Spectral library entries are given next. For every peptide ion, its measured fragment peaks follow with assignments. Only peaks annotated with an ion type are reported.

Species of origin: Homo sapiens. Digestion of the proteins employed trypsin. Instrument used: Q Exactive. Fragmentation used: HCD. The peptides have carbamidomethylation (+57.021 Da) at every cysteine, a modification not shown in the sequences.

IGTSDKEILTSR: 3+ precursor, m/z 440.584
102.057 12 imm. E
143.120 20 a2
171.114 25 b2
175.121 40 y1
262.156 13 y2
363.203 55 y3
423.761 15 y7++
476.291 64 y4
481.278 10 y8++
524.792 21 y9++
566.311 7 y10-H2O++
575.316 25 y10++
589.376 50 y5
594.822 54 y11-H2O++
603.827 100 y11++
713.361 13 b7-H2O
718.419 59 y6
731.363 24 b7
844.460 10 b8
846.513 19 y7
961.539 11 y8
1048.562 12 y9
Reliability: almost certain, 99%

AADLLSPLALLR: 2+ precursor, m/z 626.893
115.088 9 a2
143.083 18 b2
175.121 9 y1
185.131 3 int. LA
199.183 5 int. LL-CO
201.126 13 int. LS
211.145 4 int. PL
227.178 4 int. LL
258.111 70 b3
288.206 2 y2
314.208 3 int. LLS
341.737 3 y6++
342.205 5 int. DLL
343.202 20 a4
371.195 21 b4
385.243 4 y7++
413.241 7 int. ADLL
456.284 6 a5
472.326 3 y4
484.279 6 b5
585.410 3 y5
682.469 57 y6
769.502 100 y7
864.566 3 y8-H2O
882.588 53 y8
995.664 8 y9
1110.691 8 y10
Reliability: almost certain, 99%

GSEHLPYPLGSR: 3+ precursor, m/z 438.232
102.056 28 imm. E
110.073 70 imm. H
136.077 83 imm. Y
175.121 85 y1
265.161 53 y5++
319.176 81 y3
411.167 16 b4
432.263 100 y4
496.261 23 a5
524.254 50 b5
621.309 24 b6
784.366 18 b7
Reliability: almost certain, 99%

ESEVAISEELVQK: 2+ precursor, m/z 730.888
102.056 37 a1
129.103 56 y1-H2O
130.087 23 y1-NH3
147.114 51 y1
199.073 30 b2-H2O
217.085 26 b2
258.149 24 y2-NH3
275.176 32 y2
328.116 62 b3-H2O
346.126 66 b3
373.209 38 y6++
374.250 29 y3
427.184 54 b4-H2O
498.222 33 b5-H2O
721.871 34 precursor-H2O++
722.361 45 precursor-NH3++
832.453 100 y7
945.522 70 y8
1016.574 88 y9
Reliability: almost certain, 99%

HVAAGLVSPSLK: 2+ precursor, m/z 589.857
84.082 30 imm. K-NH3
86.098 100 imm. L/I
110.073 49 imm. H
129.104 53 y1-H2O
130.088 17 y1-NH3
147.115 42 y1
209.142 46 a2
237.138 37 b2
260.200 11 y2
290.159 10 b3-H2O
308.167 20 b3
379.205 18 b4
444.292 12 y4
531.316 8 y5
871.512 18 y9
942.573 32 y10
Reliability: almost certain, 99%